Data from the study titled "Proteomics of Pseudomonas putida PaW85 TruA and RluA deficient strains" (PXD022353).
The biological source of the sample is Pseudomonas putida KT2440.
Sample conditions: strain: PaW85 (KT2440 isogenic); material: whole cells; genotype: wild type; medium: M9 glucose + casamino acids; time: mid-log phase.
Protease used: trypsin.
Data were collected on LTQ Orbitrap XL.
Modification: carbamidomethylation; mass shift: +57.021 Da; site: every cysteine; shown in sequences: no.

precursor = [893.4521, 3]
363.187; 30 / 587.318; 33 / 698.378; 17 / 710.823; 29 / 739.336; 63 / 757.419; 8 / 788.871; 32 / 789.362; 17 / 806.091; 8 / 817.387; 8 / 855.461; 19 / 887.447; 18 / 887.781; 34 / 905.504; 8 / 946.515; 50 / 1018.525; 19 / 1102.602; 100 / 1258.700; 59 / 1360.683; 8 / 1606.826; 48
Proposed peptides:
1. FDDNSYKVSGGLHGVGVSVVNALSEK | probable, 90%
PTMs: none; Formula: C117H184N32O40; Mass error: -0.1 ppm; Intensity explained: 76%; Cleavages seen: 8 of 25; Organism: Pseudomonas putida; Observed mass: 2677.334 Da; Residues the ladder does not order: F1-V8, S9-L12, S18-L23, S24-K26
Annotation:
363.187; 30 <y(3)> / 587.318; 33 <?> / 698.378; 17 <y(14)^2> / 710.823; 29 <b(13)^2> / 739.336; 63 <b(14)^2> / 757.419; 8 <?> / 788.871; 32 <b(15)^2> / 789.362; 17 <?> / 806.091; 8 <?> / 817.387; 8 <b(16)^2> / 855.461; 19 <y(18)^2> / 887.447; 18 <prec-H2O^3> / 887.781; 34 <prec-NH3^3> / 905.504; 8 <?> / 946.515; 50 <y(9)> / 1018.525; 19 <?> / 1102.602; 100 <y(11)> / 1258.700; 59 <y(13)> / 1360.683; 8 <?> / 1606.826; 48 <?>